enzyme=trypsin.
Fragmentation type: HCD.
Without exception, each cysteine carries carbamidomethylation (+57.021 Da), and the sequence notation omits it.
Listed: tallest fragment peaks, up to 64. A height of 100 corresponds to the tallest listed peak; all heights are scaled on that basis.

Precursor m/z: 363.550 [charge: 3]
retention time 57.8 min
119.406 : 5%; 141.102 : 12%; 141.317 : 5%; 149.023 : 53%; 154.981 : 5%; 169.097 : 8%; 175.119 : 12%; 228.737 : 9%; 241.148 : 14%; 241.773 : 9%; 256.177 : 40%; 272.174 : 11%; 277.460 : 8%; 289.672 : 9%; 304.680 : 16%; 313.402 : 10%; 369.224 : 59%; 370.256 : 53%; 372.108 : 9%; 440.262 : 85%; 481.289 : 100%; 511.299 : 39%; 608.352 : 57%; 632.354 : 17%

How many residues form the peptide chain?
It contains 10 residues.

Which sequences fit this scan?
{"RVPQPAAPPR": "high, 99%"}

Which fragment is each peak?
m/z 481.289: b4
m/z 440.262: y4
m/z 369.224: y3
m/z 608.352: y6
m/z 256.177: b2
m/z 511.299: y5
m/z 632.354: b6-NH3
m/z 304.680: y6++
m/z 241.148: b4++
m/z 175.119: y1
m/z 141.102: internal-PA-CO
m/z 272.174: y2
m/z 289.672: b5++
m/z 169.097: internal-PA

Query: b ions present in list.
b2, b4 and b5.

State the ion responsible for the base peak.
The annotation at m/z 481.289 is b4, which stands for the first 4 residues (RVPQ), charge 1+.